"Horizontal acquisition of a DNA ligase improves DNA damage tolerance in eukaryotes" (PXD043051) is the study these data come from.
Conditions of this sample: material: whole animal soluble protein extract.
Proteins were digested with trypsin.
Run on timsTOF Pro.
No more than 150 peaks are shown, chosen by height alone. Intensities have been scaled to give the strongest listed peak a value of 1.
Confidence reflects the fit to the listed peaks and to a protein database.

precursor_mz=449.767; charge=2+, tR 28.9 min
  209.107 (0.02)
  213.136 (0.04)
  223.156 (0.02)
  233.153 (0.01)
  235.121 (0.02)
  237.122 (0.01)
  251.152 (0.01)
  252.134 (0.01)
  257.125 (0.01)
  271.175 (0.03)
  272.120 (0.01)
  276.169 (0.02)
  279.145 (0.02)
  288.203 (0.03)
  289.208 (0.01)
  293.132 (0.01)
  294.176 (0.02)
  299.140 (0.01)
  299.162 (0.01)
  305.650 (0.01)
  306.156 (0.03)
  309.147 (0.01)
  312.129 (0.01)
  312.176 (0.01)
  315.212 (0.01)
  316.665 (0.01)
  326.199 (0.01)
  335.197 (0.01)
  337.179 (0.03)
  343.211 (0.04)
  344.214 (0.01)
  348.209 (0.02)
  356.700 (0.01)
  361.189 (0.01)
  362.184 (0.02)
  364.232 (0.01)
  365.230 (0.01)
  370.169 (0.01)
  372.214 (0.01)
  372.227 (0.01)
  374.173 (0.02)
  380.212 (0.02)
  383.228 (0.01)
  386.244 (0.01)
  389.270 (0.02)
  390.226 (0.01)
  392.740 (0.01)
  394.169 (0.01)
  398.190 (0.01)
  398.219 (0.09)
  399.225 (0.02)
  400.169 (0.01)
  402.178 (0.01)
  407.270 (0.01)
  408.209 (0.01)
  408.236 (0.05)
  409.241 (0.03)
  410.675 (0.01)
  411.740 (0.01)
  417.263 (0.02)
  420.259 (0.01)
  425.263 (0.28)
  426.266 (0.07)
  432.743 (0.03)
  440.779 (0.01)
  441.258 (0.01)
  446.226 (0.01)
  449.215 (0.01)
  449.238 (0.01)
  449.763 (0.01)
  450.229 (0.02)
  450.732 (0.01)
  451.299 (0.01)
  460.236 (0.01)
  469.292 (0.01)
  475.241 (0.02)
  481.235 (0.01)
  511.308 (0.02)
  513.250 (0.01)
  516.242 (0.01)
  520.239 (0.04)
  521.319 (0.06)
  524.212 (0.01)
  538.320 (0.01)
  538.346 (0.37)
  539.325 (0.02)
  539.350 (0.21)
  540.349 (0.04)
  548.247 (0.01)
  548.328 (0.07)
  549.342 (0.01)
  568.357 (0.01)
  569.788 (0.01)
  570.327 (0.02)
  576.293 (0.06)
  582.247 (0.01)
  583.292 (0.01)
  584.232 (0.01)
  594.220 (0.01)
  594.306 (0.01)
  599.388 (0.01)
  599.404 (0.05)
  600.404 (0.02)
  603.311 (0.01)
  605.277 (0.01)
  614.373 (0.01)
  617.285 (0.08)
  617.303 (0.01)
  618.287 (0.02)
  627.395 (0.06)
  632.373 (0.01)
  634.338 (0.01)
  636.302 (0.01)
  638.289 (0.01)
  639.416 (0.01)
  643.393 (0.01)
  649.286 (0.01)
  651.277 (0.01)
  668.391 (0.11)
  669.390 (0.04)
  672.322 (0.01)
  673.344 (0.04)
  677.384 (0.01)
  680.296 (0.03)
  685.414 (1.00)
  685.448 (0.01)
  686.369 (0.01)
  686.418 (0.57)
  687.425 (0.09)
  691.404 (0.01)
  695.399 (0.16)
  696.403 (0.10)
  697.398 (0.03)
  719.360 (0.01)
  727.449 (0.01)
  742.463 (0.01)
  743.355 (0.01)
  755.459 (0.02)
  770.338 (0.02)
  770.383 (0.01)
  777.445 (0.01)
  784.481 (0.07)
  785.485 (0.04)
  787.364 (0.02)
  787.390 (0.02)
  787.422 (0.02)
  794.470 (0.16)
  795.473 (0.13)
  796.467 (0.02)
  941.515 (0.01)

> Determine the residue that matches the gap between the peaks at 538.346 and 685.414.
That is a gap of 147.068, so it matches phenylalanine (F) (residue mass 147.068).

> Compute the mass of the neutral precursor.
897.519 Da, found by subtracting 1.00728 from the m/z and multiplying the difference by 2.

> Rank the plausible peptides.
NVFLLHR
Match probability: 98%
Competing matches: none found

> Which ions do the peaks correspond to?
223.16 → LH-CO internal
251.15 → LH internal
312.18 → y2
343.21 → y5^2
361.19 → b3
364.23 → LLH internal
392.74 → y6^2
408.24 → y3-NH3
409.24 → y3-NH3 13C
425.26 → y3
426.27 → y3 13C
441.26 → p-NH3^2
449.76 → p^2
521.32 → y4-NH3
538.35 → y4
539.35 → y4 13C
540.35 → y4 13C2
570.33 → b5-NH3
668.39 → y5-NH3
669.39 → y5-NH3 13C
685.41 → y5
686.42 → y5 13C
687.43 → y5 13C2
784.48 → y6
785.49 → y6 13C